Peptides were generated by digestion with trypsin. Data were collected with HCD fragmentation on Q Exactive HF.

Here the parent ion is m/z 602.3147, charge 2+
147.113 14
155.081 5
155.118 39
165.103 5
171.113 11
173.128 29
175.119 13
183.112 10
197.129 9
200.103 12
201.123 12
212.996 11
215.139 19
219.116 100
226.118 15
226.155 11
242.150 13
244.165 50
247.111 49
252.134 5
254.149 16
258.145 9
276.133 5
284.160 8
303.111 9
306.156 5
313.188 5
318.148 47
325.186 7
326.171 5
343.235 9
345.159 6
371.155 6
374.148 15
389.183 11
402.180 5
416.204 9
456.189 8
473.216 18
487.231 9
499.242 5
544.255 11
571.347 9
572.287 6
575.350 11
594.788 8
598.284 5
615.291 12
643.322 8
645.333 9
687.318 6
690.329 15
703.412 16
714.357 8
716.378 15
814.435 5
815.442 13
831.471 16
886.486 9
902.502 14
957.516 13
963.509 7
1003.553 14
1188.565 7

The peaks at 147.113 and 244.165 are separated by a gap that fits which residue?
The gap amounts to 97.052; the matching residue is proline (P) at residue mass 97.053.

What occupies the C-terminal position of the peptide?
Lysine (K)

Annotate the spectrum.
147.113: y1 | 244.165: y2 | 343.235: y3 | 645.333: y6 | 716.378: y7 | 815.442: y8 | 886.486: y9 | 957.516: y10 | 247.111: b2 | 318.148: b3 | 389.183: b4 | 226.155: y2-H2O | 183.112: b2-CH4SO | 254.149: b3-CH4SO | 325.186: b4-CH4SO | 219.116: a2 | 242.150: internal VAA | 303.111: internal CAQ | 313.188: internal AAVA | 345.159: internal AVAC | 374.148: internal ACAQ | 402.180: internal CAQV

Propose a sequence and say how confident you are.
* M(+15.99)VAAVACAQVPK: 0.99

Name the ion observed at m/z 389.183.
m/z: 389.183 | Ion: b4 | Description: the first 4 residues (MVAA), charge 1+